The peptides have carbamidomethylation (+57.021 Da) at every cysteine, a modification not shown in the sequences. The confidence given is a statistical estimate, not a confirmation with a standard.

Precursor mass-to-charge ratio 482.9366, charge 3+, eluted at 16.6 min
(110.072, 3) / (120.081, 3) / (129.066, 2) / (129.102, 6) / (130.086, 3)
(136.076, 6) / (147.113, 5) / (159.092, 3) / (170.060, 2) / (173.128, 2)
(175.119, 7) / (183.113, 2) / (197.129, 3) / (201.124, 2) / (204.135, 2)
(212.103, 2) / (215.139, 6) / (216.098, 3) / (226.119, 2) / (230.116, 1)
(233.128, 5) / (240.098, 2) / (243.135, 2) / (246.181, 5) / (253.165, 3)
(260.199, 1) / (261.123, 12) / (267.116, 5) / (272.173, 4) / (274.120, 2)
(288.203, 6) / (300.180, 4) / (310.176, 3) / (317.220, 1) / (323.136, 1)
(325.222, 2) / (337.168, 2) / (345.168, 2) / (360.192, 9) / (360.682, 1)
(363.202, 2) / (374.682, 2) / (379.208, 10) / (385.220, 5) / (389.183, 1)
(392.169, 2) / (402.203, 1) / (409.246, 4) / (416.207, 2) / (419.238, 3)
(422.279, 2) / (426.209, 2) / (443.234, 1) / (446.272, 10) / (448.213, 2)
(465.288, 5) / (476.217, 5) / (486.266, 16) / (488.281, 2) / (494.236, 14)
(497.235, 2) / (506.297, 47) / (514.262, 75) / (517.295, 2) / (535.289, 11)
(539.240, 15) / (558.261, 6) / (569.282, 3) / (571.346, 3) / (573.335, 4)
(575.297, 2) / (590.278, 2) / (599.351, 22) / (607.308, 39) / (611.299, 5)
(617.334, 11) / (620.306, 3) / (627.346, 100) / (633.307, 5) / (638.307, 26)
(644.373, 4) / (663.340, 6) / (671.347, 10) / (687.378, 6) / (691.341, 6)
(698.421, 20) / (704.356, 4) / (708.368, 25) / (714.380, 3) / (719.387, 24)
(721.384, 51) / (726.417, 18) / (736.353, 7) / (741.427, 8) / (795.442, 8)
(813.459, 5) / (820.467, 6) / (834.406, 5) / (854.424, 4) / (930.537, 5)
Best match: IRDELVSQPYVK
Assignment confidence: 99%
Molecular formula: C65H107N17O20; Share of listed intensity explained: 55%; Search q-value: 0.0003; Precursor neutral mass: 1445.788 Da; Order taken from the database: I1-D3, S7-Q8
Interpreted peaks:
y1-H2O 129.102
y1-NH3 130.086
Imm-Y 136.076
y1 147.113
internal EL-CO 215.139
internal SQ 216.098
internal QP 226.119
internal PY-CO 233.128
internal EL 243.135
y2 246.181
b2-NH3 253.165
internal PY 261.123
internal PYV 360.192
b3 385.220
internal QPY 389.183
y3 409.246
internal SQPY 476.217
a4 486.266
b4-NH3 497.235
y4 506.297
b4 514.262
a5 599.351
y5-NH3 617.334
b5 627.346
a6 698.421
y6-NH3 704.356
y6 721.384
b6 726.417
b7-H2O 795.442
y7 820.467

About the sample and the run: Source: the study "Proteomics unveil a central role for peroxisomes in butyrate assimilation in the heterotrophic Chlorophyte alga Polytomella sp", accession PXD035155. The sample material stems from Polytomella sp. SAG 198.80. The sample: strain: SAG 198.80; material: cells; medium: HBP medium with butyrate (1 gC/L); time: exponential growth phase. Proteins were digested with trypsin. The experiment used Q Exactive HF as its mass spectrometer.